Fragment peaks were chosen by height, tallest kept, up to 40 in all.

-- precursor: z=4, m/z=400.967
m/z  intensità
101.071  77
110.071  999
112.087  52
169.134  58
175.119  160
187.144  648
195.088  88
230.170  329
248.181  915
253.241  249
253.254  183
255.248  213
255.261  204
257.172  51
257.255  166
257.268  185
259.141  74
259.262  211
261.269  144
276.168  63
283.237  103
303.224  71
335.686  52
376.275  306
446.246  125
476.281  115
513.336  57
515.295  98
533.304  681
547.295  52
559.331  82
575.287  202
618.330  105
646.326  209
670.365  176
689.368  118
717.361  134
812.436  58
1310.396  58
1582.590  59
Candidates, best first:
1. (tmt)-TIESEAAHGTVTR [near certain, 99%]
Molecular formula: C64[13C]4H114N19[15N]O24; Calculated monoisotopic mass: 1599.8419 Da; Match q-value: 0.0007; Measured neutral mass: 1599.839 Da; Order not shown by the fragments: T1-E5, T10-V11
Ions assigned: 110.071 imm(H) | 112.087 imm(R-NH3) | 175.119 y1 | 230.170 tag ion | 259.141 y2-NH3 | 276.168 y2 | 303.224 a1 | 335.686 y6 2+ | 476.281 y4 | 515.295 y5-H2O | 533.304 y5 | 670.365 y6 | 812.436 y8

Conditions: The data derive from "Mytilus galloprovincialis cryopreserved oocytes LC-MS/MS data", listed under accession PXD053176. The sample was sourced from Mytilus galloprovincialis. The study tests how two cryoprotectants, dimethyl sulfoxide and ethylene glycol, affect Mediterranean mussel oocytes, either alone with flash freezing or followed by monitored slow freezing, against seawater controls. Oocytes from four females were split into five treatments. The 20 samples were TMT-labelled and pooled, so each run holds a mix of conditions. Recorded for this sample: material: oocytes; multiplexed conditions: seawater control, DMSO 1.5 M, ethylene glycol 1.5 M, each cryoprotectant with flash freezing or monitored slow freezing; fraction: 4. Protease for the digest: trypsin. Spectra were acquired on LTQ Orbitrap Elite.